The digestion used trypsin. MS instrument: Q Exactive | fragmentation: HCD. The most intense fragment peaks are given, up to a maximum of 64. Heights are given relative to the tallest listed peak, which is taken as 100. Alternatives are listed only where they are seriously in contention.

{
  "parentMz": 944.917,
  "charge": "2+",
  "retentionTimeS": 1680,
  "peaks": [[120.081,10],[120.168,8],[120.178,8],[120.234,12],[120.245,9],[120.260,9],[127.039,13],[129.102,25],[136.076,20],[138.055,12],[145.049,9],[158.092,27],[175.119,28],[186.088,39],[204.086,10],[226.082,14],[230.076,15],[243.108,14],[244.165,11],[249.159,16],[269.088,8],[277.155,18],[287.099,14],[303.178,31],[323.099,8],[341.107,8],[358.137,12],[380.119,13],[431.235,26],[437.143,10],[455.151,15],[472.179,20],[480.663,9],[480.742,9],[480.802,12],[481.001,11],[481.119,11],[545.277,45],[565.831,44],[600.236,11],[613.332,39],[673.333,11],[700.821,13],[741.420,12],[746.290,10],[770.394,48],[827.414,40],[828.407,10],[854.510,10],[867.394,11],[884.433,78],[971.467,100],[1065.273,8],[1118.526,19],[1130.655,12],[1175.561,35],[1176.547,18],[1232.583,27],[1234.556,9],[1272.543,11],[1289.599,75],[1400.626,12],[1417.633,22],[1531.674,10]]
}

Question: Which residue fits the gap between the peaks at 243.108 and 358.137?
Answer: Taking the difference yields 115.029, in agreement with asparagine (N) with deamidation, residue mass 115.027.

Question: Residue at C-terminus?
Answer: R, that is, arginine.

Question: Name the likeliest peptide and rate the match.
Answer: NAGN[+0.9840]NQGGGFSGGPQNQQR
Match confidence: near certain, 98%
Other possibilities: none

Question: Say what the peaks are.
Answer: 175.119 y1, 303.178 y2, 431.235 y3, 545.277 y4, 673.333 y5, 770.394 y6, 827.414 y7, 884.433 y8, 971.467 y9, 1118.526 y10, 1175.561 y11, 1232.583 y12, 1289.599 y13, 186.088 b2, 243.108 b3, 358.137 b4, 472.179 b5, 600.236 b6, 1400.626 y14-NH3, 700.821 y14-NH3^2, 226.082 b3-NH3, 341.107 b4-NH3, 455.151 b5-NH3, 158.092 a2, 230.076 internal N[+0.9840]N, 287.099 internal GN[+0.9840]N, 120.081 imm. F

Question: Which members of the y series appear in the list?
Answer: y1, y2, y3, y4, y5, y6, y7, y8, y9, y10, y11, y12 and y13.